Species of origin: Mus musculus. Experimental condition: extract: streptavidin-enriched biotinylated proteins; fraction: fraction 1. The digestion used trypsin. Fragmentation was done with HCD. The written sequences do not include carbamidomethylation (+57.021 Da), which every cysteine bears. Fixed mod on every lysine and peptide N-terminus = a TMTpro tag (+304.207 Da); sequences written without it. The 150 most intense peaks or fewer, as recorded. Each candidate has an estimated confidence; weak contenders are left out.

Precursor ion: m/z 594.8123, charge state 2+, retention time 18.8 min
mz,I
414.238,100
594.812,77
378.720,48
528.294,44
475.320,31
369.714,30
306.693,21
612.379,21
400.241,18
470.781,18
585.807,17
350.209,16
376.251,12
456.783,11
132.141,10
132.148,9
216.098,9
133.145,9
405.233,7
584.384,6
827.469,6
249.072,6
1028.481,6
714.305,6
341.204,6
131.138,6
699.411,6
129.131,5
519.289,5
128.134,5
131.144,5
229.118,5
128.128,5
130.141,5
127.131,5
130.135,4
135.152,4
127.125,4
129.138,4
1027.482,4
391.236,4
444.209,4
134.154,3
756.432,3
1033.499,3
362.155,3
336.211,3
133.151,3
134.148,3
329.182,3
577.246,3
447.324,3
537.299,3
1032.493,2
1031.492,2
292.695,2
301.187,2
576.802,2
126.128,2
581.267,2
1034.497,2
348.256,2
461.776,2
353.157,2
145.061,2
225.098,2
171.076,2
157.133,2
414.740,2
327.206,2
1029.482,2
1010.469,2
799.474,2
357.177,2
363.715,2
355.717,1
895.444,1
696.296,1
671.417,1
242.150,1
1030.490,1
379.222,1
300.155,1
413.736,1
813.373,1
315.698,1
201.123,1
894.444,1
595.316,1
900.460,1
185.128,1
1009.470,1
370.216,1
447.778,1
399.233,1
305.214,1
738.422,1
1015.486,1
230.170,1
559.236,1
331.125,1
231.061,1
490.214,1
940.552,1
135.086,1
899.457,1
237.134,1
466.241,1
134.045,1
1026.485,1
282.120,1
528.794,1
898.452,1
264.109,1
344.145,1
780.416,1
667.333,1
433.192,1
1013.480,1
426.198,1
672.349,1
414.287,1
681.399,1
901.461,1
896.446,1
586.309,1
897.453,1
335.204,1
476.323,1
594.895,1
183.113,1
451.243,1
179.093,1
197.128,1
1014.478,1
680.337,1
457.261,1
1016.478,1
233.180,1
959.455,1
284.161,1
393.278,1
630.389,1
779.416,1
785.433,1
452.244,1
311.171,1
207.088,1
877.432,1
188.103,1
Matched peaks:
- y2 +DD, 249.07
- y3 +L, 362.16
- y4 +A, 433.19
- y5 +G, 490.21
- y6 +S, 577.25
- y7 +H, 714.31
- y8 +V, 813.37
- b1 +A, 376.25
- b2 +V, 475.32
- b3 +H, 612.38
- b4 +S, 699.41
- b4++, 350.21
- b5 +G, 756.43
- b5++, 378.72
- b6 +A, 827.47
- b6++, 414.24
- b7 +L, 940.55
- b7++, 470.78
- b8++ +D, 528.29
- y2-H2O, 231.06
- y3-H2O, 344.15
- y6-H2O, 559.24
- y7-H2O, 696.30
- b4-H2O, 681.40
- b4-H2O++, 341.20
- b5-H2O, 738.42
- b5-H2O++, 369.71
- b6-H2O++, 405.23
- b7-H2O++, 461.78
- b8-H2O++, 519.29
- a1, 348.26
- a2, 447.32
- a3, 584.38
- a4, 671.42
- a6, 799.47
- parent-H2O++, 585.81
- parent++, 594.81
- int SG, 145.06
- int AL-CO, 157.13
- int AL, 185.13
- int LD-CO, 201.12
- int HS-H2O, 207.09
- int SGA, 216.10
- int HS, 225.10
- int LD, 229.12
- int VH, 237.13
- int GAL, 242.15
- int HSG-H2O, 264.11
- int HSG, 282.12
- int ALD, 300.16
- int SGAL, 329.18
- int HSGA, 353.16
- int GALD, 357.18
- cleaved tag, 305.21
- tag reporter, 126.13
- tag reporter, 127.13
- tag reporter, 127.13
- tag reporter, 128.13
- tag reporter, 128.13
- tag reporter, 129.13
- tag reporter, 129.14
- tag reporter, 130.14
- tag reporter, 130.14
- tag reporter, 131.14
- tag reporter, 131.14
- tag reporter, 132.14
- tag reporter, 132.15
- tag reporter, 133.15
- tag reporter, 133.15
- tag reporter, 134.15
- tag reporter, 134.15
- tag reporter, 135.15
- b5-H2O++ isotope, 370.22
- b5++ isotope, 379.22
- b6++ isotope, 414.74
- b2 isotope, 476.32
- b8++ isotope, 528.79
- parent-H2O++ isotope, 586.31
- parent++ isotope, 595.32
ID: AVHSGALDD (high, 99%)
Modifications: only the fixed ones
Chemical formula: C44[13C]7H82N12[15N]2O18
Intensity explained: 82%
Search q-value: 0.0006
Protein: T-complex protein 1 subunit alpha (Tcp1, P11983)
Species: Mus musculus
Order taken from the database: none